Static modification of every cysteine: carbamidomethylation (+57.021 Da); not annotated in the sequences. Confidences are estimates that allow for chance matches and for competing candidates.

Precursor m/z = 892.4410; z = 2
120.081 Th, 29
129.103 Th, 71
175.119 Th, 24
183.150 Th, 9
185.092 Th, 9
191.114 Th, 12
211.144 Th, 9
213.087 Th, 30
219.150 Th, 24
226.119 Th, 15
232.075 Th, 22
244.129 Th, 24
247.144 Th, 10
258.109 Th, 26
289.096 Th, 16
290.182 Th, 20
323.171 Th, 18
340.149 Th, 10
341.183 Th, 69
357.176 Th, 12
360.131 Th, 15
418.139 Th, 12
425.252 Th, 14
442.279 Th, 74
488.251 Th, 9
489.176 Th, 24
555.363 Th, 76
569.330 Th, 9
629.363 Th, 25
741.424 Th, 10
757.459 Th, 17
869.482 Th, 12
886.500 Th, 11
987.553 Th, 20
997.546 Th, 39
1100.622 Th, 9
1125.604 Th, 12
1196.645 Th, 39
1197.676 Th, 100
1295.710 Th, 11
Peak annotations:
- 175.119: y1
- 442.279: y4
- 555.363: y5
- 741.424: y7
- 869.482: y8
- 997.546: y10
- 1125.604: y11
- 1196.645: y12
- 1295.710: y13
- 232.075: b2
- 360.131: b3
- 489.176: b4
- 425.252: y4-NH3
- 357.176: int. QEV
- 418.139: int. CQE
Putative peptide: ACQEVAQGAQADIPAVR
Est. probability: 99%
Runners-up: none
Modified residues: only the fixed ones | Monoisotopic mass: 1782.8683 Da | Bonds covered: 11 of 16 | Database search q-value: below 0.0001 | Protein: Uncharacterized protein (PMI1625, B4EYL0) | Species: Proteus mirabilis | Measured neutral mass: 1782.867 Da

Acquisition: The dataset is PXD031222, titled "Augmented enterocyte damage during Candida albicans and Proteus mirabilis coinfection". The study's record names Candida albicans and Proteus mirabilis HI4320. Experimental condition: strain: HI4320; medium: KBM cell culture medium; treatment: none (unconditioned medium); time: 5 h. enzyme=trypsin. Measurements were performed with Q Exactive HF as the instrument.